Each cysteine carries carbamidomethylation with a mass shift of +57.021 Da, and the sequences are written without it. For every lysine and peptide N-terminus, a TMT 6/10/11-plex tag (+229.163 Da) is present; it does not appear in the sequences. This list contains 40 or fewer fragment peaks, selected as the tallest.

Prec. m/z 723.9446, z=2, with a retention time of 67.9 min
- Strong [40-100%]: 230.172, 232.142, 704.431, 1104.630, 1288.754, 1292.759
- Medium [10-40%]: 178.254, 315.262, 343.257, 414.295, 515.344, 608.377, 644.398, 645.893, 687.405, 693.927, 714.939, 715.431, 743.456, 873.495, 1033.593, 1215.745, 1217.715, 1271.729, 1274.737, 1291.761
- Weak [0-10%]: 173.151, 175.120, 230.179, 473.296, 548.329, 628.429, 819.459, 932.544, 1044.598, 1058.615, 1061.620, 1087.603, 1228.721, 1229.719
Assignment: IATLDKDGR (0.99)
PTMs: only the fixed ones
Monoisotopic mass: 1445.8608 Da
Precursor error: +9.6 ppm
Intensity explained: 64%
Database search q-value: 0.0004
Protein match: DNA-directed RNA polymerase subunit alpha (rpoA, B8G1Z4)
Stretches of unproven order: K6-D7
Peak assignments: y1 = 175.12 | whole tag = 230.17 | y2 = 232.14 | a1 = 315.26 | b1 = 343.26 | b2 = 414.30 | internal DK = 473.30 | b3 = 515.34 | b7²⁺ = 608.38 | b4 = 628.43 | y4-NH3 = 687.41 | y4 = 704.43 | p-H2O²⁺ = 714.94 | p-NH3²⁺ = 715.43 | b5 = 743.46 | y5 = 819.46 | y6 = 932.54 | y7 = 1033.59 | y8-NH3 = 1087.60 | y8 = 1104.63 | b7 = 1215.75

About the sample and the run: Organism: Desulfitobacterium hafniense DCB-2. Conditions of this sample: strain: DCB-2; material: cells; extract: OFF-Gel peptide fraction; fraction: 06. Digest: trypsin. Precursors were fragmented using HCD; instrument: Orbitrap Fusion Lumos.